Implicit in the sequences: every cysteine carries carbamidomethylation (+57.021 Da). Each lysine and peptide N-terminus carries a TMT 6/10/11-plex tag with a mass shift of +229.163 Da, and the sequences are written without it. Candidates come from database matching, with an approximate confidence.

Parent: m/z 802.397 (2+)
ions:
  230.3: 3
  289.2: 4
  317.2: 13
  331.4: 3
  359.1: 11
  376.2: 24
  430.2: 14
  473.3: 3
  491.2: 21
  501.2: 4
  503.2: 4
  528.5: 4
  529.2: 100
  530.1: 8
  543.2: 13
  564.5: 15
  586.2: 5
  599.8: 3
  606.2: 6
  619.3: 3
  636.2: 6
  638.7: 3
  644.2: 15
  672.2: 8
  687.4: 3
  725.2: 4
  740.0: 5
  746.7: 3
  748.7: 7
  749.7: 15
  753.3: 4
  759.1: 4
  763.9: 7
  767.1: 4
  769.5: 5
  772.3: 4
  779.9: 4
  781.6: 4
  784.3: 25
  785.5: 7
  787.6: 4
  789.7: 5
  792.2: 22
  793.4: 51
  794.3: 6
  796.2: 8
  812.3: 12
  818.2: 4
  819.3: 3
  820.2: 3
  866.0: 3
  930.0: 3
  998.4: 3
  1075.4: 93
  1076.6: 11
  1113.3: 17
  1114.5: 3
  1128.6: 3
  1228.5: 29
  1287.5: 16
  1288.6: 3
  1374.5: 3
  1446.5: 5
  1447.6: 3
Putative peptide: SPDGPEGEDDK
Probability: 0.99
Not ruled out: nothing close
PTMs: only the fixed ones
Elemental formula: C61[13C]8H108N14[15N]2O27
Explained intensity: 70%
Backbone bonds with an ion: 7 of 10
Protein: Semaphorin-4D (Sema4d, O09126)
Protein positions: 220-230
Neutral mass: 1602.779 Da
Peak identities: [(289.2, "a1"), (317.2, "b1"), (359.1, "y1-NH3"), (376.2, "y1"), (473.3, "y2-H2O"), (491.2, "y2"), (501.2, "a3"), (529.2, "b3"), (530.1, "b3 isotope"), (586.2, "b4"), (606.2, "y3"), (644.2, "y10^2+"), (784.3, "a6"), (792.2, "y5"), (793.4, "p-H2O^2+"), (812.3, "b6"), (998.4, "b8"), (1075.4, "y8"), (1076.6, "y8 isotope"), (1113.3, "b9"), (1114.5, "b9 isotope"), (1228.5, "b10"), (1287.5, "y10"), (1288.6, "y10 isotope")]

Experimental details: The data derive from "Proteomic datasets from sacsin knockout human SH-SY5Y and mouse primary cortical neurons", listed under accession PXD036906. Species: Mus musculus. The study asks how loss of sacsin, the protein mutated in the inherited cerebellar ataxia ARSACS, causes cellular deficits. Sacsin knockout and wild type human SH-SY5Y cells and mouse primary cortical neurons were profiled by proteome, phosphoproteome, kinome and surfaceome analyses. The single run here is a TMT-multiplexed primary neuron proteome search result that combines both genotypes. Digestion enzyme: trypsin. Fragmentation by CID. Fragments were measured at unit resolution, so match them within 0.5 m/z.